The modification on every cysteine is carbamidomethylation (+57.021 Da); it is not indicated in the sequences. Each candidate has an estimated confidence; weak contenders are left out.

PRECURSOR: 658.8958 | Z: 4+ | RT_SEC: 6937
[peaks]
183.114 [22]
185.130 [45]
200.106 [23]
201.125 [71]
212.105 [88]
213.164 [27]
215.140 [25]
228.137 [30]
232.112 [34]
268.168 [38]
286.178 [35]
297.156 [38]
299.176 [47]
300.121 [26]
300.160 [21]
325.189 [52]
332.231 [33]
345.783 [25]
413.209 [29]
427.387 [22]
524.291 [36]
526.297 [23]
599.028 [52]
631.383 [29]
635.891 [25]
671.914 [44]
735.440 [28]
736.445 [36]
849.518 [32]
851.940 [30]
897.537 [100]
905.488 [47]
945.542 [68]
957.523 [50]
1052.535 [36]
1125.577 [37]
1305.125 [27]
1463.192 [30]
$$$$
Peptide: VTIAQGGVLPNIQAVLLPKKTESQK [0.60]
Marked peaks:
945.542  y8
635.891  y11(2+)
735.440  y13(2+)
897.537  y16(2+)
201.125  b2
183.114  b2-H2O
268.168  int TIA-H2O
286.178  int TIA
325.189  int LPN

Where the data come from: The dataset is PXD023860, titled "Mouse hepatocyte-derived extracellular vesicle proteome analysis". The sample under study is from Mus musculus. Conditions of this sample: strain: AML12; material: extracellular vesicles from hepatocyte conditioned medium; genotype: wild type; medium: serum-free medium; time: 48 h conditioning; extract: ultracentrifugation EV pellet. Enzymatic digestion was performed using trypsin. The spectra were recorded on Q Exactive.